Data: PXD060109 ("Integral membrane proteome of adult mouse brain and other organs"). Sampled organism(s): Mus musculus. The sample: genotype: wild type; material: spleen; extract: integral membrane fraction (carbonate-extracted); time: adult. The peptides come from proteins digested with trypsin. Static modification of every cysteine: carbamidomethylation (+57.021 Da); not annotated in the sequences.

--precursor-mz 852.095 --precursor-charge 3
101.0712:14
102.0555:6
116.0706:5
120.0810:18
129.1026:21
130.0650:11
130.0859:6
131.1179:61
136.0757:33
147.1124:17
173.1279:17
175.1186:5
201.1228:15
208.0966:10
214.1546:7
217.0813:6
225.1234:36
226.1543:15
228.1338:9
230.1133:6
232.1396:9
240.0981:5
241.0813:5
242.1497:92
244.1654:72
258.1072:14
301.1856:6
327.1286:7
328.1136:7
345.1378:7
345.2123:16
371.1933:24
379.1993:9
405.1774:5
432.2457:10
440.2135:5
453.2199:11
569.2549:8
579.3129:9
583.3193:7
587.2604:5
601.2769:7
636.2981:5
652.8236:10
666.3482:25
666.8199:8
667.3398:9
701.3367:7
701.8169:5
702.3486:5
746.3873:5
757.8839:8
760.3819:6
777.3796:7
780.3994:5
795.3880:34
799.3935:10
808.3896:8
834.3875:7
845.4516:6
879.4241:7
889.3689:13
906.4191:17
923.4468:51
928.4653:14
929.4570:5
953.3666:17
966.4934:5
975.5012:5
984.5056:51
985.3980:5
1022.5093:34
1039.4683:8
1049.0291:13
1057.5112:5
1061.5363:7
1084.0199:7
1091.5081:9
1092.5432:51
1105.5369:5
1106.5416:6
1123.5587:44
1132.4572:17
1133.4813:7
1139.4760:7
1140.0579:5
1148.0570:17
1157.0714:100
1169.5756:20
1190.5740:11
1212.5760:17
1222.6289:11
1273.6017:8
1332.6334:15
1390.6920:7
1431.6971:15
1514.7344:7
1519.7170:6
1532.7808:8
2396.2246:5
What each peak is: 147.11 (y1 +K), 244.17 (y2 +P), 345.21 (y3 +T), 432.25 (y4 +S), 579.31 (y5 +F), 666.35 (y6 +S), 795.39 (y7 +E), 923.45 (y8 +Q), 1022.51 (y9 +V), 1123.56 (y10 +T), 1222.63 (y11 +V), 1514.73 (y13 +EY), 984.51 (y17^2), 1049.03 (y18^2 +E), 1092.54 (y19^2 +S), 1157.07 (y20^2 +E), 242.15 (b2 +LQ), 371.19 (b3 +E), 587.26 (b5 +SE), 1169.58 (b10), 1332.63 (b11 +Y), 666.82 (b11^2), 1431.70 (b12 +V), 1105.54 (b19^2), 129.10 (y1-18), 130.09 (y1-17), 226.15 (y2-18), 777.38 (y7-18), 906.42 (y8-17), 453.22 (y8-18^2), 1106.54 (y10-17), 975.50 (y17-18^2), 1084.02 (y19-17^2), 1148.06 (y20-18^2), 1212.58 (y21-17^2), 225.12 (b2-17), 440.21 (b4-18), 569.25 (b5-18), 214.15 (a2), 173.13 (int. VT-28), 201.12 (int. VT), 217.08 (int. ES), 228.13 (int. VQ), 230.11 (int. QE-28), 240.10 (int. QE-18), 258.11 (int. QE), 327.13 (int. QES-18), 345.14 (int. QES), 583.32 (int. PIRSE), 746.39 (int. PIRSEY), 101.07 (imm. Q), 102.06 (imm. E), 120.08 (imm. F), 136.08 (imm. Y)
Top candidate: LQESEPIRSEYVTVQESFSTPK (0.99)
Modifications: none
Elemental formula: C112H176N28O40
Calculated mass: 2553.2599 Da
Matched intensity: 73%
Bond coverage: 17 of 21
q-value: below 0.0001
Taxon: Mus musculus
Neutral mass: 2553.263 Da